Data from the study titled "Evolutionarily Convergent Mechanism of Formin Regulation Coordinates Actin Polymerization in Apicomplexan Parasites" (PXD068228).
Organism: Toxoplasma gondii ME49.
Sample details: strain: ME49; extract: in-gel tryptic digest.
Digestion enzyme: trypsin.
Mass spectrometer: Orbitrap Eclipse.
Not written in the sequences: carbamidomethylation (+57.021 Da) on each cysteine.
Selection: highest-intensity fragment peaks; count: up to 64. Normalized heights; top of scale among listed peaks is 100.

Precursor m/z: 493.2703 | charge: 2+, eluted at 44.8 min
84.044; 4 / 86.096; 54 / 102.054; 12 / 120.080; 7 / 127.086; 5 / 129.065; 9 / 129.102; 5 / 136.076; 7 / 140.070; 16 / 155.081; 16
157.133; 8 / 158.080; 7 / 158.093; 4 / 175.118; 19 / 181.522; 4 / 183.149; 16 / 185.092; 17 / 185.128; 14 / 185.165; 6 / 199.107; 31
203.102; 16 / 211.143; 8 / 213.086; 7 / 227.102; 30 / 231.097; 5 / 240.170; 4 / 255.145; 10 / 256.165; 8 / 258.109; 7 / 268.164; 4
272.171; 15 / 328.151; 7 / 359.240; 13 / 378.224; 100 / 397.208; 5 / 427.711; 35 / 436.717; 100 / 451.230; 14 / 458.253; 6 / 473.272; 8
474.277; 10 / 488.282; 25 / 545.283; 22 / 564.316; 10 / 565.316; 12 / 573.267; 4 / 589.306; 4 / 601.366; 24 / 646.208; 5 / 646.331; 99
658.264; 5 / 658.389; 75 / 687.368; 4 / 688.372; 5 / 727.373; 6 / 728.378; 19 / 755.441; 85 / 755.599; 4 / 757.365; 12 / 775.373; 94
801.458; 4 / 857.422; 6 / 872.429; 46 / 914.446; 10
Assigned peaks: 84.044 = E-H2O immonium; 86.096 = L/I immonium; 102.054 = a1; 158.093 = y1-NH3; 175.118 = y1; 203.102 = a2; 213.086 = b2-H2O; 231.097 = b2; 268.164 = internal-PGL; 328.151 = b3; 359.240 = y3; 378.224 = y7^2; 397.208 = internal-PGLE; 488.282 = y4; 601.366 = y5; 658.389 = y6; 755.441 = y7
Ranked matches: {"ETPGLEALR": "99%"}
Molecular formula: C42H72N12O15; Calculated mass: 984.5240 Da; Precursor error: +2.1 ppm; Share of listed intensity explained: 37%; Cleavages seen: 6 of 8; From protein: Uncharacterized protein (TGME49_243460, S8FA25); Protein positions: 1558-1566; Precursor neutral mass: 984.526 Da; Order not shown by the fragments: E1-T2, A7-L8
Further peaks fit a co-eluting peptide: LPETSWPR, charge 2, m/z 493.26; its peaks: 211.143 = b2; 272.171 = y2; 458.253 = y3; 545.283 = y4; 646.331 = y5; 775.373 = y6; 872.429 = y7